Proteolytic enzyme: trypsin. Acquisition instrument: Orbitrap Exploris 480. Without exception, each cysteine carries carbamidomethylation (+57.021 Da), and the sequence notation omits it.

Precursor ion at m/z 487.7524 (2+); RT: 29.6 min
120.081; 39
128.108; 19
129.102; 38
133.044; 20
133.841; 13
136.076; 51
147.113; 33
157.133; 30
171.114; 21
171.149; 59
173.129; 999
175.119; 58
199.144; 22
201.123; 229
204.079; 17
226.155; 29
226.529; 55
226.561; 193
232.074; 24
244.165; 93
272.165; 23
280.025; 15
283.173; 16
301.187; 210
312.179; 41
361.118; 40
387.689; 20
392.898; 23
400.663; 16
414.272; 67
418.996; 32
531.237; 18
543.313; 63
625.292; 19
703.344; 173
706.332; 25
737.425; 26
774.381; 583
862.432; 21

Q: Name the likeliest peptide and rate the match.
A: SLACELGPK - high, 99%

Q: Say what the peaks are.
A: 147.113 [y_1], 244.165 [y_2], 301.187 [y_3], 414.272 [y_4], 543.313 [y_5], 703.344 [y_6], 774.381 [y_7], 201.123 [b_2], 129.102 [y_1-H2O], 226.155 [y_2-H2O], 173.129 [a_2], 171.114 [int. LG], 204.079 [int. AC-CO], 232.074 [int. AC], 361.118 [int. ACE], 133.044 [immonium C(cam)]